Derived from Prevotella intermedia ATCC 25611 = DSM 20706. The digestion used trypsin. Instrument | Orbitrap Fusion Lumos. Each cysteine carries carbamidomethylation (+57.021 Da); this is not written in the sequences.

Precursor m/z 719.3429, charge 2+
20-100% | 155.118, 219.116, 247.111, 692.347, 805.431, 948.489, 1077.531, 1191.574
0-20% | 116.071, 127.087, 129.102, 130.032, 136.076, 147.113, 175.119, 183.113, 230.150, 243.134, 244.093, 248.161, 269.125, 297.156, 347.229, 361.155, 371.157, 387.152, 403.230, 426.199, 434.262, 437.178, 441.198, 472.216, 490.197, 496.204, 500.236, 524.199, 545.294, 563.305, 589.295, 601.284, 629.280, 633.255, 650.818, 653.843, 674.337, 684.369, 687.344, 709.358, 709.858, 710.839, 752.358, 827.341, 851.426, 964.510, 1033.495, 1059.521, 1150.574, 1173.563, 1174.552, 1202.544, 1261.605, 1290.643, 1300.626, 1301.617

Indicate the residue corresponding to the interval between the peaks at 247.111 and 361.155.
The residue matching the gap of 114.044 is asparagine (N), residue mass 114.043.

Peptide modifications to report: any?
Yes; oxidation on M1 and methylation on E5.

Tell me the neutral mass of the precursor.
1436.671 Da, i.e. (m/z − 1.00728) × 2.

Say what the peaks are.
y1 (147.113), y2 (248.161), y3 (347.229), y4 (434.262), y5 (563.305), y6 (692.347), y7 (805.431), y8 (948.489), y9 (1077.531), y10 (1191.574), y11 (1290.643), b2 (247.111), b3 (361.155), b4 (490.197), b5 (633.255), y1-H2O (129.102), y2-H2O (230.150), y5-H2O (545.294), y6-H2O (674.337), y9-H2O (1059.521), y10-H2O (1173.563), y10-NH3 (1174.552), b2-CH4SO (183.113), b3-CH4SO (297.156), b4-CH4SO (426.199), a2 (219.116), p-CH4SO^2 (687.344), int(LE) (243.134), int(NE) (244.093), int(NEE[Methyl]) (387.152), int(NEE[Methyl]L) (500.236)

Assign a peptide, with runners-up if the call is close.
M[Oxidation]VNEE[Methyl]LEESVTK (prob. 90%)

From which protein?
Copper resistance protein NlpE (CTI18_00645, A0A2G8I944), residues 130 to 141; it is shared, with other genes numbering 5.

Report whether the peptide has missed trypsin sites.
No site was missed.